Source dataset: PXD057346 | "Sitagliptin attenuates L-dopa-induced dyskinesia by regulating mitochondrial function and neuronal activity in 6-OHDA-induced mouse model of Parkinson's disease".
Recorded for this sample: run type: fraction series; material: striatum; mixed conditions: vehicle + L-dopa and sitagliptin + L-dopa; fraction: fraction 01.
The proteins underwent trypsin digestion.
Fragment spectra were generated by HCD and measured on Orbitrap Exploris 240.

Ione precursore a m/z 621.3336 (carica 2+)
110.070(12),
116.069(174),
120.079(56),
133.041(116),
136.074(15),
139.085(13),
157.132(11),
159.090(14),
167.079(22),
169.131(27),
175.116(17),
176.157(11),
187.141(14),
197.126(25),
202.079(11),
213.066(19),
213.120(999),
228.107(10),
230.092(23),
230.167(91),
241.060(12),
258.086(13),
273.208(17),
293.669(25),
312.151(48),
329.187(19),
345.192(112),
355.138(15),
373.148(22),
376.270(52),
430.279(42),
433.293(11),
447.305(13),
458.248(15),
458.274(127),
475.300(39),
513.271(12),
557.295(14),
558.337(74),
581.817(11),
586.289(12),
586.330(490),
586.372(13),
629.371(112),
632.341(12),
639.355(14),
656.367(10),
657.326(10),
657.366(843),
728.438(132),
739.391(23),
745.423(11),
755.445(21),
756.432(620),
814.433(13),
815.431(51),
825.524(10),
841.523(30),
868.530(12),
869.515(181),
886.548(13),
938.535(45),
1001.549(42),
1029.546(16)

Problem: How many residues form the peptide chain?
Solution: 9 residues.

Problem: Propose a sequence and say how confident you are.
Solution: {"[TMT6plex]-DLQAVLC[Carbamidomethyl]PP": "confident, 99%"}

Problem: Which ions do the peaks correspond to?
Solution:
mz,ion
116.069,y1
133.041,Imm-C(cam)
213.120,y2
230.092,int. C[Carbamidomethyl]P-CO
230.167,whole tag
258.086,int. C[Carbamidomethyl]P
345.192,b1
355.138,y3-H2O
373.148,y3
430.279,a2
458.274,b2
558.337,a3
586.330,b3
629.371,a4
639.355,b4-H2O
657.366,b4
728.438,a5
756.432,b5
841.523,a6
869.515,b6
1001.549,a7
1029.546,b7

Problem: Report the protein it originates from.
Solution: Protein DENND6B (Dennd6b, Q9D9V7), residues 577 to 585.

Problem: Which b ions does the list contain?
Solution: b1, b2, b3, b4, b5, b6 and b7.

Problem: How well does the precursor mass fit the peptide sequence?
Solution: Theory gives m/z 621.3417; the error is then -13.0 ppm.